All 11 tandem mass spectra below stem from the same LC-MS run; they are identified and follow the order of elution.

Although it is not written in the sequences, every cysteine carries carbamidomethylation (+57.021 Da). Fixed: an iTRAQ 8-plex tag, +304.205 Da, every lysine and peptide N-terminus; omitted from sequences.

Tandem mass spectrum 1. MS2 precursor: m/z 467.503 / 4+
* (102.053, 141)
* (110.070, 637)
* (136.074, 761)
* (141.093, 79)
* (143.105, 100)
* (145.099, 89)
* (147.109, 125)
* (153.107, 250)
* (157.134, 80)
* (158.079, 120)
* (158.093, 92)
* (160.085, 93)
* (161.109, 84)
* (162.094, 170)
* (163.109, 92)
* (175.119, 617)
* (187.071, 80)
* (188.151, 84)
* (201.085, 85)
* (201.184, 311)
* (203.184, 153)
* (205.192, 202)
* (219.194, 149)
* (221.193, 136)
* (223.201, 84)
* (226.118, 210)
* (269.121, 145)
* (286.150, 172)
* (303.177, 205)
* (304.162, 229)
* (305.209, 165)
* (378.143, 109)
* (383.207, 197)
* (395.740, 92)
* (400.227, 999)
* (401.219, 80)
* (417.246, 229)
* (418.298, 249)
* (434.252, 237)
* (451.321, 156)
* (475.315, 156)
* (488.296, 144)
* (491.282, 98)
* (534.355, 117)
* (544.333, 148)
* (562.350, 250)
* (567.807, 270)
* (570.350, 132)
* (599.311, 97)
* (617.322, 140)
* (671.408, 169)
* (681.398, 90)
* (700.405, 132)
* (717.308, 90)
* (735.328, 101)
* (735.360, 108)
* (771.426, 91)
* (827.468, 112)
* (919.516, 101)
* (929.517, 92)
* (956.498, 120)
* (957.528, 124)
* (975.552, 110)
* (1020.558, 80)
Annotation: 102.053 immonium E | 136.074 immonium Y | 158.093 y1-NH3 | 175.119 y1 | 286.150 y2-NH3 | 303.177 y2 | 383.207 y3-NH3 | 395.740 b4²⁺ | 400.227 y3 | 418.298 b1 | 567.807 b7²⁺ | 919.516 b5 | 1020.558 b6
Possible peptides: {"LTRDETNYGIPQR": "99%"}

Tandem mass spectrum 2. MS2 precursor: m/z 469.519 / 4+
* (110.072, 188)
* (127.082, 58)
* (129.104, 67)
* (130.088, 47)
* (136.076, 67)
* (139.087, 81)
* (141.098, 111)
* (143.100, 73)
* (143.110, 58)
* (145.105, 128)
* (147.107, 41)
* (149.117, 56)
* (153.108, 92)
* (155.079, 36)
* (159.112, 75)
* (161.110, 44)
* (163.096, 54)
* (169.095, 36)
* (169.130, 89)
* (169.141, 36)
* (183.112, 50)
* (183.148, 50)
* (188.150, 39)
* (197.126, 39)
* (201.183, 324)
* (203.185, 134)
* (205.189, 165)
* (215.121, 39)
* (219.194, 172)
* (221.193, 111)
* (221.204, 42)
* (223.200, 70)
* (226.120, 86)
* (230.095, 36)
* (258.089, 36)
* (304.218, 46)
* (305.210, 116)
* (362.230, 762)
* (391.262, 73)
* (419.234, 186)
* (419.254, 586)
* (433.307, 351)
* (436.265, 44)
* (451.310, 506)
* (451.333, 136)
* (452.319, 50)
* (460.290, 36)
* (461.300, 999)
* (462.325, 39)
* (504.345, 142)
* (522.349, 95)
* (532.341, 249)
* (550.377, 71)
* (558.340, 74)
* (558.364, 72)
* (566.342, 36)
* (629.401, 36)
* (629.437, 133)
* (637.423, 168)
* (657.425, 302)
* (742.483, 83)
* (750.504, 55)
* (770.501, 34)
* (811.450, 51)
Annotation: 226.120 internal PAG | 391.262 a1 | 419.254 b1 | 433.307 y1-H2O | 451.310 y1 | 504.345 a2 | 522.349 y2 | 532.341 b2 | 629.401 b3 | 742.483 b4
Possible peptides: {"NIPLPAGPCEAK": "98%"}

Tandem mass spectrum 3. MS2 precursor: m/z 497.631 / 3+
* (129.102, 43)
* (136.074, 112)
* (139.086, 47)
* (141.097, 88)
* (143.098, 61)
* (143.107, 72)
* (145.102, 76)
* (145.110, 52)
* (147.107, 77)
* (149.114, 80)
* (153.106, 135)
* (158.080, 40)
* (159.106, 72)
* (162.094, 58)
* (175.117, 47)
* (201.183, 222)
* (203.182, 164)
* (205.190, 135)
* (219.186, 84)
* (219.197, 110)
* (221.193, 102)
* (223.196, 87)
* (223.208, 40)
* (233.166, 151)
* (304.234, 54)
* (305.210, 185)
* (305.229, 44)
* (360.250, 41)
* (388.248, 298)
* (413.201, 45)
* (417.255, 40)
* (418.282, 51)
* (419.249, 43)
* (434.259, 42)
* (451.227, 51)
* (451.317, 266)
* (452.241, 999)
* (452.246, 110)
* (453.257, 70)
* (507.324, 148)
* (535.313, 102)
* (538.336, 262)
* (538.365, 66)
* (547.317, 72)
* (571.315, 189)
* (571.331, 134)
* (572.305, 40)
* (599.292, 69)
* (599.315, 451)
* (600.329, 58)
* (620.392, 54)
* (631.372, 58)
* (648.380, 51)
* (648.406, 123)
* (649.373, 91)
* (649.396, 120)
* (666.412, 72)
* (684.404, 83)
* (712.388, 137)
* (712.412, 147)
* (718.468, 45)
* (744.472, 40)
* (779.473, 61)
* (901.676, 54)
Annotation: 305.210 intact tag | 451.317 y1 | 452.246 b1 | 571.315 a2 | 599.315 b2 | 648.406 y3-H2O | 649.373 y3-NH3 | 666.412 y3 | 684.404 a3 | 712.412 b3
Possible peptides: {"M[+15.9949]FILQSK": "95%"}

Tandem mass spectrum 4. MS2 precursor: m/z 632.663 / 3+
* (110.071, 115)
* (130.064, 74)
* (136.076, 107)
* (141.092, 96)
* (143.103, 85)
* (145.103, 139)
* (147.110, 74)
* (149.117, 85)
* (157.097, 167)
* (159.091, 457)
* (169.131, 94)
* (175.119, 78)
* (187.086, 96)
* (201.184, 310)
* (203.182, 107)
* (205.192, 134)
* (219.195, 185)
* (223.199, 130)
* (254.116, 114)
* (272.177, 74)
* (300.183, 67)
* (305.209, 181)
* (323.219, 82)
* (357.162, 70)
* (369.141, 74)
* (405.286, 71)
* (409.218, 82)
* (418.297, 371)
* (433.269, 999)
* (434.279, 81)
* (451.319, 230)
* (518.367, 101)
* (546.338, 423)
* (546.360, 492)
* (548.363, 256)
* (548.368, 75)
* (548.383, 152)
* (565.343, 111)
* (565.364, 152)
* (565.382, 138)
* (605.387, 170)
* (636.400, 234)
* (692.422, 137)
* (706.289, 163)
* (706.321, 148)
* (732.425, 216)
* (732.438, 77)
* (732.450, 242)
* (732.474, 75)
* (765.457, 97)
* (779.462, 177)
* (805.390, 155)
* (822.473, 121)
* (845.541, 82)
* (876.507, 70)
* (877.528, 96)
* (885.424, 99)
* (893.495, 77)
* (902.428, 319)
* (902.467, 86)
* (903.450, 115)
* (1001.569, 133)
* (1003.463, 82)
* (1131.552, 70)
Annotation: 110.071 immonium H | 136.076 immonium Y | 175.119 y1 | 409.218 y3 | 418.297 b1 | 565.364 b2 | 636.400 b3 | 706.321 y5 | 765.457 b4 | 805.390 y6 | 822.473 b5 | 893.495 b6 | 902.428 y7 | 1003.463 y8 | 1131.552 y10
Possible peptides: {"LFAEGATPVCHAYR": "99%"}

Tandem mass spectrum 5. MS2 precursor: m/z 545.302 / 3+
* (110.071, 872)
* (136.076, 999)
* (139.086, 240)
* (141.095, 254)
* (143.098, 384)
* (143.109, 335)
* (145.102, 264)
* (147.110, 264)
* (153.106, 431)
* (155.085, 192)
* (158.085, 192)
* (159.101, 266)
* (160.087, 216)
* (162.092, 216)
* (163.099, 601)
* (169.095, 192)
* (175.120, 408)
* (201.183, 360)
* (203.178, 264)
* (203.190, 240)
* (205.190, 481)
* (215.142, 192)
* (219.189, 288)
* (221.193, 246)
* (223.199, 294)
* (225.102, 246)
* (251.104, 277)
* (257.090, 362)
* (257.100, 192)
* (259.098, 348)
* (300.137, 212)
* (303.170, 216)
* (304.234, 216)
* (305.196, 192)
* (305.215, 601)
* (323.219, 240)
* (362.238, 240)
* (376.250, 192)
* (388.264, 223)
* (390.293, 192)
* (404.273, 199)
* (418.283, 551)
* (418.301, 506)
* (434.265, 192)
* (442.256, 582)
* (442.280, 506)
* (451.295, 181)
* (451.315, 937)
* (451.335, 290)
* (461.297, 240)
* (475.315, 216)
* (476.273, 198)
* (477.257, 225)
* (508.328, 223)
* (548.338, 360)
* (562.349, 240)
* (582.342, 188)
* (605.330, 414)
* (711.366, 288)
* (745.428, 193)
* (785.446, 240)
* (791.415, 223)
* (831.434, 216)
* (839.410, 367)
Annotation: 110.071 immonium H | 136.076 immonium Y | 175.120 y1 | 303.170 b2²⁺ | 605.330 b2 | 785.446 y7 | 831.434 b4-H2O
Possible peptides: {"HYMITLEVPAR": "90%"}

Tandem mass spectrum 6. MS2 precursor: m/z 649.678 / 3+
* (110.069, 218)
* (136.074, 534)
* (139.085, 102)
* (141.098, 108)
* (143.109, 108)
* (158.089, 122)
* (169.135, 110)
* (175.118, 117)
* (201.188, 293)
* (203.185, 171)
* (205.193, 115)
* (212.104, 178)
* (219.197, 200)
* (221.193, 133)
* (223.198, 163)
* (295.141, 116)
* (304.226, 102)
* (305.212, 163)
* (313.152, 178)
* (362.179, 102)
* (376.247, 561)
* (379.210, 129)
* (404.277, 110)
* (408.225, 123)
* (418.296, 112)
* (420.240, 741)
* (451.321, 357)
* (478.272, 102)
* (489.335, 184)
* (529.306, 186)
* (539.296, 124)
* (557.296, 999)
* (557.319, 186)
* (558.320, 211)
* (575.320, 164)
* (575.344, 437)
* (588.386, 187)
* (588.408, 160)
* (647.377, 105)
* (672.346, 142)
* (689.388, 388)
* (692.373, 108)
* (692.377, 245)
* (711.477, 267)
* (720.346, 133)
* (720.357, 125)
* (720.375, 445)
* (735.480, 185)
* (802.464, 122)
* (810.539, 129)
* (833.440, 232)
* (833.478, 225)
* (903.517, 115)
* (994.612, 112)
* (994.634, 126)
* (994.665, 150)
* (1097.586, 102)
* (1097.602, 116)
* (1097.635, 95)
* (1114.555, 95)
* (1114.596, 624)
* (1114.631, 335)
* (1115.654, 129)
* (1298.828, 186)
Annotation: 110.069 immonium H | 136.074 immonium Y | 175.118 y1 | 305.212 intact tag | 362.179 y3-NH3 | 379.210 y3 | 408.225 b4-H2O²⁺ | 420.240 b1 | 478.272 y4 | 529.306 a2 | 539.296 b2-H2O | 557.296 b2 | 575.320 y5 | 672.346 y6-NH3 | 692.373 a3 | 720.357 b3 | 802.464 y7 | 833.440 b4 | 903.517 y8 | 1097.586 y10-NH3 | 1114.596 y10
Possible peptides: {"DHYIPNTLNPVFGR": "90%"}

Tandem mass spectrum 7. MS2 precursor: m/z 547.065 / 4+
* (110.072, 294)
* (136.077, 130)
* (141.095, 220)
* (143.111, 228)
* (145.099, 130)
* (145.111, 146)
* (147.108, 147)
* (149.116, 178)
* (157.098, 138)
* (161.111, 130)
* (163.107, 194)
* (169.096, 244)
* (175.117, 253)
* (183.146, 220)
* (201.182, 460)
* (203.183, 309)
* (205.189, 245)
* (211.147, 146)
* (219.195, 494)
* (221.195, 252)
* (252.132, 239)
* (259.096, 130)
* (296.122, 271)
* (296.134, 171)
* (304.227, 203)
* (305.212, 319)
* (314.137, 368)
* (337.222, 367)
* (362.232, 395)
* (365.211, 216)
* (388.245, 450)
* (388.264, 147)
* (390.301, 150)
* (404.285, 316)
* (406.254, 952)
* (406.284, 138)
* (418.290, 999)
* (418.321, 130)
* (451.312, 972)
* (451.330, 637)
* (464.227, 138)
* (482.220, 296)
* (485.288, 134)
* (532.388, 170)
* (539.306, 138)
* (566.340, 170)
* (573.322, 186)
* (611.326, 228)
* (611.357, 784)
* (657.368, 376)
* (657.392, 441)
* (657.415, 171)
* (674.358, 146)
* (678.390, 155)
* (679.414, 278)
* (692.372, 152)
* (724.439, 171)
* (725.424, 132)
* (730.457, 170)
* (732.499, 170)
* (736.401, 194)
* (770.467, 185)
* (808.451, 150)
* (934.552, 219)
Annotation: 252.132 internal PPG | 305.212 intact tag | 406.254 b1 | 451.312 y1 | 482.220 internal PAPSE | 611.357 y2 | 657.392 b4 | 724.439 y3 | 770.467 b5 | 934.552 y5
Possible peptides: {"TPPGIPAPSEPLLCK": "99%"}

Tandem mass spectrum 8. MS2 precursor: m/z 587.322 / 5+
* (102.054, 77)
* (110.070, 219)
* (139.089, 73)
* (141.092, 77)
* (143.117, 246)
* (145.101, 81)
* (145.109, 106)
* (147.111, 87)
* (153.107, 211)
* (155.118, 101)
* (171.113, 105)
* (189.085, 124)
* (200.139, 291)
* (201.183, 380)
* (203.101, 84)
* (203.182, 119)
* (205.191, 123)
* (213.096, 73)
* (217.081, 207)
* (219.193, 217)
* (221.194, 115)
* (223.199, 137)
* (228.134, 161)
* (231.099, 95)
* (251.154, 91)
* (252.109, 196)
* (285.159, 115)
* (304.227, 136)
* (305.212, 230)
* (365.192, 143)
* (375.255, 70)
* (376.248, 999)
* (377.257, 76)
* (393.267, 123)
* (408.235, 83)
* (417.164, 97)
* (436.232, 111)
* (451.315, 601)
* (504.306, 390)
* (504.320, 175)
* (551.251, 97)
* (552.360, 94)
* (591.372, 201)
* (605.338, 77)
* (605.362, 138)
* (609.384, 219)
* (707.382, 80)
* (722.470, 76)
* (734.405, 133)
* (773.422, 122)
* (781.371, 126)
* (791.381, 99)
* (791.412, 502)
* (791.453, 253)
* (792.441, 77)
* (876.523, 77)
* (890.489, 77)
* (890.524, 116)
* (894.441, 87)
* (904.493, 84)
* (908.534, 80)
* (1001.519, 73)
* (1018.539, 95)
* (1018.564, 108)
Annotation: 102.054 immonium E | 110.070 immonium H | 143.117 internal GI-CO | 171.113 internal GI | 189.085 internal SE-CO | 200.139 internal IN-CO | 217.081 internal SE | 228.134 internal IN | 252.109 internal NH | 305.212 intact tag | 365.192 internal LNH | 376.248 b1 | 451.315 y1 | 504.306 b2 | 552.360 y2 | 591.372 y3-H2O | 605.362 b3 | 609.384 y3 | 722.470 y4 | 734.405 b4 | 773.422 b5-H2O | 791.412 b5 | 890.524 y6-H2O | 904.493 b6 | 908.534 y6 | 1001.519 b7-NH3 | 1018.539 b7
Possible peptides: {"AQTEGINISEEALNHLGEIGTK": "99%"}

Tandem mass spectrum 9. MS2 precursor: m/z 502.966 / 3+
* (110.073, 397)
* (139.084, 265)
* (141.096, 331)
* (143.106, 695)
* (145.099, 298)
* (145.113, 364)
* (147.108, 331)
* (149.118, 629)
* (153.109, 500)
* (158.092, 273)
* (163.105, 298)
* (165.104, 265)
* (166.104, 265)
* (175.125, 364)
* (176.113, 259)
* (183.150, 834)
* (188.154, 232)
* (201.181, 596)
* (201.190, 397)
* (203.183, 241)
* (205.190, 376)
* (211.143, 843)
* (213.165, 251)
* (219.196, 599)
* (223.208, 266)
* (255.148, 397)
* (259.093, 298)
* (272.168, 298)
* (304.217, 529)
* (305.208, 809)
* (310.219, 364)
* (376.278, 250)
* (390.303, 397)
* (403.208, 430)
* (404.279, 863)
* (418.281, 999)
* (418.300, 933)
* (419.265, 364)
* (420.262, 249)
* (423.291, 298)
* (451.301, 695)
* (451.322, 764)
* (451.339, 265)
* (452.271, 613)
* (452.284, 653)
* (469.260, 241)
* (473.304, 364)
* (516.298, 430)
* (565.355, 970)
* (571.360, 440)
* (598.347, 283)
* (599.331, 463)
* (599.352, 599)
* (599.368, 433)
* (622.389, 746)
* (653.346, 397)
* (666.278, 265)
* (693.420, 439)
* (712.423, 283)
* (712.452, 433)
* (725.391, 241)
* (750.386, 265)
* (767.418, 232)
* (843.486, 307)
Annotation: 451.322 y1 | 452.284 b1 | 565.355 y2 | 571.360 a2 | 599.352 b2 | 712.423 b3 | 843.486 b4
Possible peptides: {"FFLMVNK": "90%"}

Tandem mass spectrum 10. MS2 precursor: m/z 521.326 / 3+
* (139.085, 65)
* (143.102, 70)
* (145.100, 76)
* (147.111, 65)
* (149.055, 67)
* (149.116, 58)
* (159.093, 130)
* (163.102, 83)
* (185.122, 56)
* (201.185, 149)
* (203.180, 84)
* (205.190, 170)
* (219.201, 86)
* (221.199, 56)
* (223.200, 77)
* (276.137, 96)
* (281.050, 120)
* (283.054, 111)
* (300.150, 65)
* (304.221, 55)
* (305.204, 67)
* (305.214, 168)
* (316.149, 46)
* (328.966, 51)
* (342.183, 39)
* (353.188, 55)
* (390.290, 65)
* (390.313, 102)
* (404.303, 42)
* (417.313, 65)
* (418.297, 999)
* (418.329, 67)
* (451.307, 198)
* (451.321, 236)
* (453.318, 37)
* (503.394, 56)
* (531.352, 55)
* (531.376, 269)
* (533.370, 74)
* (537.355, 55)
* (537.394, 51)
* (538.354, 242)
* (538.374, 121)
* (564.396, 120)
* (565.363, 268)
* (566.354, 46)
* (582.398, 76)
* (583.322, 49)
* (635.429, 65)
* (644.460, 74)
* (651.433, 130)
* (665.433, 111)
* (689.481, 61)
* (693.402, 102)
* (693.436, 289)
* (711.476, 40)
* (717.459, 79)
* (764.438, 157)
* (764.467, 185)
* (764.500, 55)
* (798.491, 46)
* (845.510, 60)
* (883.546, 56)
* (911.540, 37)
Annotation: 305.214 intact tag | 418.297 b1 | 451.321 y1 | 538.354 y2 | 565.363 b2 | 651.433 y3 | 665.433 a3 | 693.436 b3 | 764.467 b4 | 798.491 y4 | 911.540 b5
Possible peptides: {"IFQAFLSK": "99%"}

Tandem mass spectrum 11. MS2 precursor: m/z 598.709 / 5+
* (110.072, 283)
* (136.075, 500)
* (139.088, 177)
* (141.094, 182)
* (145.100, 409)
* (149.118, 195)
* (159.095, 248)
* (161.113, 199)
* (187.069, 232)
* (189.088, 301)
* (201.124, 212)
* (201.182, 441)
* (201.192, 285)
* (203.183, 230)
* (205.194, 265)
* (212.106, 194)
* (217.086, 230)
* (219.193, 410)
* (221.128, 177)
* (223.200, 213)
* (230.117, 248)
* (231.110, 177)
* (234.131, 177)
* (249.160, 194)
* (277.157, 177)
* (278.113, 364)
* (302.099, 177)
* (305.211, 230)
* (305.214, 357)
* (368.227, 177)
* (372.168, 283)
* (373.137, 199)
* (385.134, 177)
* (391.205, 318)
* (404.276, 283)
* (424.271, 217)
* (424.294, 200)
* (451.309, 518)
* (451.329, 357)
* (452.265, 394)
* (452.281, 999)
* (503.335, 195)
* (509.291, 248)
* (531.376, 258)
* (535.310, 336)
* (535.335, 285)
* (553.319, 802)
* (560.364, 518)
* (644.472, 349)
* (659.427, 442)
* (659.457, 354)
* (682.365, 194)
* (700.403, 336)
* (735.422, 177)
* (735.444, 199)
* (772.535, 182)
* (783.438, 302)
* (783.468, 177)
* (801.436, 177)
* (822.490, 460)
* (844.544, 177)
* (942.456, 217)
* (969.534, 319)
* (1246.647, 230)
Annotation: 110.072 immonium H | 136.075 immonium Y | 302.099 internal DAD | 305.211 intact tag | 368.227 y3²⁺ | 372.168 internal FSH | 373.137 internal ADAD | 424.294 a1 | 451.309 y1 | 452.281 b1 | 535.310 b2-H2O | 553.319 b2 | 700.403 b3 | 735.444 y3 | 783.438 b4-H2O | 801.436 b4 | 822.490 y4 | 969.534 y5 | 1246.647 y7
Possible peptides: {"FTFTQSEADADILYNFSHFK": "90%"}

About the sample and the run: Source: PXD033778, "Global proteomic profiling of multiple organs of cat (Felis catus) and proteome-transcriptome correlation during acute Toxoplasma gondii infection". Material from Felis catus was analysed. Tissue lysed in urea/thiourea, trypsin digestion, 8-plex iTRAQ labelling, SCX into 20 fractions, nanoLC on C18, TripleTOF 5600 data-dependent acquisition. Sample conditions: time: 7 days post-infection. Enzymatic digestion was performed using trypsin. Acquisition instrument: TripleTOF 5600.